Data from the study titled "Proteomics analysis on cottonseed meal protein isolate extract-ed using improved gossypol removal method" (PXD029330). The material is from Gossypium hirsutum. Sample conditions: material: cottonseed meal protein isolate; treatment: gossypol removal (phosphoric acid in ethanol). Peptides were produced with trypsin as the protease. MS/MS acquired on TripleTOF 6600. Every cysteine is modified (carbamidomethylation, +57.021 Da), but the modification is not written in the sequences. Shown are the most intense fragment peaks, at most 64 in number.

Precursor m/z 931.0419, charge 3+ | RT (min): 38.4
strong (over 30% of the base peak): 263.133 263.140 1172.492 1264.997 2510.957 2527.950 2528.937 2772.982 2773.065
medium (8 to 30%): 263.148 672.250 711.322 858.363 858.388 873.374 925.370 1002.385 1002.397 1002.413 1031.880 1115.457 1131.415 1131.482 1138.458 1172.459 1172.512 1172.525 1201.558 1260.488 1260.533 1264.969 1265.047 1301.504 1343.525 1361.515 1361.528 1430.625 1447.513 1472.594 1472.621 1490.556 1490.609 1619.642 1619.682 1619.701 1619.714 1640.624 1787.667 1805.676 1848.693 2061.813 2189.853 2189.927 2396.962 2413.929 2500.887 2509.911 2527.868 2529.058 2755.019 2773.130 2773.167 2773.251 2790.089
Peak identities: y2+ at 263.140, y7+ at 858.363, y9+ at 1115.457, y10+ at 1172.492, b7+ at 873.374, b8+ at 1002.397, b10+ at 1260.488, b11+ at 1361.528, b12+ at 1490.556, b13+ at 1619.642, b15+ at 1805.676, b17++ at 1031.880, b21+ at 2528.937, b21++ at 1264.997, y6-H2O+ at 711.322, b11-H2O+ at 1343.525, b12-H2O+ at 1472.594, b15-H2O+ at 1787.667, b20-H2O+ at 2396.962, b21-H2O+ at 2510.957, parent-NH3+++ at 925.370
Proposed sequence: EREEEAEEEETEEGEQEQSHNPF (99%)
Modified residues: none
Formula: C112H163N31O53
Theoretical neutral mass: 2790.1012 Da
Precursor error: +0.9 ppm
Matched intensity: 37%
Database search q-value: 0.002
Neutral mass: 2790.104 Da
Peptide ends: one end was not made by the enzyme
Residues whose order the peaks leave open: E1-E7, Q18-N21, P22-F23